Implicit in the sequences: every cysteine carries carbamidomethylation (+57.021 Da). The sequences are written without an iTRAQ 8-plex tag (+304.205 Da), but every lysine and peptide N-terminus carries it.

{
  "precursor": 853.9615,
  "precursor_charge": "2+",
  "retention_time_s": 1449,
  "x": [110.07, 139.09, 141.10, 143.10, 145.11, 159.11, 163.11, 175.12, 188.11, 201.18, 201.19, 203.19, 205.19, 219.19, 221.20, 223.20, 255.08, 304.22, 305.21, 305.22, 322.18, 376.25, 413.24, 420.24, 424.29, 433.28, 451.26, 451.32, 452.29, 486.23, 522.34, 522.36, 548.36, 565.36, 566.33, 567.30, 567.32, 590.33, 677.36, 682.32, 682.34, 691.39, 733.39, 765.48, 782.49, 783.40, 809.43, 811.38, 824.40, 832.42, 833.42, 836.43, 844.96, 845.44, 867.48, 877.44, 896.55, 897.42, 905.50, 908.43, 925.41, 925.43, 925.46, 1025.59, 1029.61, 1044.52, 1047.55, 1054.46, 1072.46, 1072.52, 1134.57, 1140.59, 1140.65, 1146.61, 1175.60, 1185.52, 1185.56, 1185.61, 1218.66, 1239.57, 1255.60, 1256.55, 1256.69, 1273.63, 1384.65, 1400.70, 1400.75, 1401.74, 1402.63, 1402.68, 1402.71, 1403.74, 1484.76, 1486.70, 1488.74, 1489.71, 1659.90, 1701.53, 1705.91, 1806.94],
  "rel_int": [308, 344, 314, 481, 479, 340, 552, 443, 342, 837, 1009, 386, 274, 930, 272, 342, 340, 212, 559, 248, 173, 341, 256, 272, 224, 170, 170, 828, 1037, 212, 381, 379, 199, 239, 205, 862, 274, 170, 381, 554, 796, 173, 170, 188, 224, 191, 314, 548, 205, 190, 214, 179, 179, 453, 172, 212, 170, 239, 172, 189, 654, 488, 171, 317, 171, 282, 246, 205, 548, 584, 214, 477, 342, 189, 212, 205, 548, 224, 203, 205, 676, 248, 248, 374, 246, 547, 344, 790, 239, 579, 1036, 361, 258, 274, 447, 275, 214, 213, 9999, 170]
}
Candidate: FDDENFIAK (prob. 0.99)
Precursor error: -3.1 ppm
Share of listed intensity explained: 17%
Precursor neutral mass: 1705.908 Da
Residues whose order the peaks leave open: F6-I7
Labelled peaks: 451.32 = y1 | 522.36 = y2 | 896.55 = y5 | 1025.59 = y6 | 452.29 = b1 | 567.30 = b2 | 682.34 = b3 | 811.38 = b4 | 925.43 = b5 | 1185.56 = b7 | 765.48 = y4-NH3 | 1054.46 = b6-H2O | 1239.57 = b8-NH3 | 424.29 = a1 | 897.42 = a5 | 844.96 = prec-H2O^2 | 845.44 = prec-NH3^2

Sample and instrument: The sample originates from Arachis hypogaea. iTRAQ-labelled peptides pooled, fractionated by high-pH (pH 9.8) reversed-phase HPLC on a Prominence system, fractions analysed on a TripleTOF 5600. Experimental condition: run type: fraction series; material: shell; extract: high-pH reversed-phase peptide fraction; itraq channels: mixed treatment conditions. For digestion, trypsin was used. The mass spectrometer used for acquisition was TripleTOF 5600.